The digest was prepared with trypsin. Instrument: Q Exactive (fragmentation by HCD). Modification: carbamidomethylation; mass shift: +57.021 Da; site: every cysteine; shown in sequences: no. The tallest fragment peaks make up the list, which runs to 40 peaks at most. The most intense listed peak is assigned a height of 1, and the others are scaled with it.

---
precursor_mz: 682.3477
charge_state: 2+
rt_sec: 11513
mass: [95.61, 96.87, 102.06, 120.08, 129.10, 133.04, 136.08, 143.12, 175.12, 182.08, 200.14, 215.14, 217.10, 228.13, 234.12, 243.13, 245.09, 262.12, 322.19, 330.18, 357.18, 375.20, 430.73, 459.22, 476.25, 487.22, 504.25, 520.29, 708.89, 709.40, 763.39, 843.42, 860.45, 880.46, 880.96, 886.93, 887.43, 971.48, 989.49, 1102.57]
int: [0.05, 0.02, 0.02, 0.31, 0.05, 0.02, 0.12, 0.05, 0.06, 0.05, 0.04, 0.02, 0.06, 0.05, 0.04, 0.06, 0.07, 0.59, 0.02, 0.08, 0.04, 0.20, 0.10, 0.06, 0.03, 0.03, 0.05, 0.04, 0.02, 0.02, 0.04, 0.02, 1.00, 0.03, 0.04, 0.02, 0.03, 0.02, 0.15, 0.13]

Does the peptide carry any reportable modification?
Modifications to report: none.

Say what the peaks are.
y1 = 175.12 | y4 = 520.29 | y6 = 763.39 | y7 = 860.45 | y7 2+ = 430.73 | y8 = 989.49 | y9 = 1102.57 | b2 = 262.12 | b3 = 375.20 | b4 = 504.25 | y7-NH3 = 843.42 | y8-H2O = 971.48 | b2-NH3 = 245.09 | b4-NH3 = 487.22 | a2 = 234.12 | a4 = 476.25 | int(NL-CO) = 200.14 | int(TL) = 215.14 | int(NL) = 228.13 | int(LE) = 243.13 | int(NLE) = 357.18 | imm(E) = 102.06 | imm(F) = 120.08

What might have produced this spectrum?
#1 FNLEPGWTLMR | confident, 99%

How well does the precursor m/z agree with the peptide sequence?
The calculated m/z equals 682.3450; accordingly, the error equals +4.0 ppm.

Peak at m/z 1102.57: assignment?
Peak m/z 1102.57 -> y9: the last 9 residues (LEPGWTLMR), charge 1+.

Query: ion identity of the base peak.
At m/z 860.45 the ion is y7, which denotes the last 7 residues (PGWTLMR), charge 1+.